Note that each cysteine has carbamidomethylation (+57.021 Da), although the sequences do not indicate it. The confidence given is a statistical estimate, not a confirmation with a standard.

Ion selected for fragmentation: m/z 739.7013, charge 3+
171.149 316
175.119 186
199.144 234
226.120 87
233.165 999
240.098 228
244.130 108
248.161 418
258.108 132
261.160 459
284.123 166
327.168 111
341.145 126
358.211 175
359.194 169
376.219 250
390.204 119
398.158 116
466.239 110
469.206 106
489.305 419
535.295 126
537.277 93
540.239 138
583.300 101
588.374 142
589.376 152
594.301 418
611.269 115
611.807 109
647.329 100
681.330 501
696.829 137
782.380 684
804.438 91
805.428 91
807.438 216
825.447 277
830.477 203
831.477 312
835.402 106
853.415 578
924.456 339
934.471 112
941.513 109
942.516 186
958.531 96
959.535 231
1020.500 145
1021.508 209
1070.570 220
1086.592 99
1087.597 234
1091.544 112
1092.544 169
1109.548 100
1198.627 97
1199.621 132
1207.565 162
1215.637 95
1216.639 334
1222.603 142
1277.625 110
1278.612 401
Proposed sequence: VGSLPTQAAPGEGGAAATSGAYGAR [very strong]
Mods: none
Monoisotopic mass: 2216.0822 Da
Error: -0.0 ppm
Intensity explained: 36%
Cleavages seen: 12 of 24
From protein: HTH cro/C1-type domain-containing protein (FRAAL5443, Q0REN2)
Measured neutral mass: 2216.082 Da
Order not shown by the fragments: V1-S3, L4-A9, P10-E12, Y22-A24
Ion assignments: y1 = 175.119; b3-H2O = 226.120; b3 = 244.130; internal PGE = 284.123; internal PTQ = 327.168; internal PGEG = 341.145; y4 = 466.239; internal PGEGGA = 469.206; y5 = 537.277; y6 = 594.301; y14-NH3^2+ = 611.269; y7 = 681.330; y16^2+ = 696.829; y8 = 782.380; b9-H2O = 807.438; b9 = 825.447; y9-H2O = 835.402; y9 = 853.415; y10 = 924.456; b12-NH3 = 1091.544; y13 = 1109.548; b14 = 1222.603
Probably mixed in: FLEQQNQVLQTK, 2+, precursor 738.40. Ions: y2 = 248.161; b2 = 261.160; y3 = 376.219; b3 = 390.204; y4 = 489.305; y5 = 588.374; y7 = 830.477; y8 = 958.531; y9 = 1086.592; y10 = 1215.637

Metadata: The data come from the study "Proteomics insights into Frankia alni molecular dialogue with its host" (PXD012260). The sample was taken from Frankia alni ACN14a. Sample details: strain: ACN14a. The digesting enzyme was trypsin. The instrument in this experiment was Q Exactive.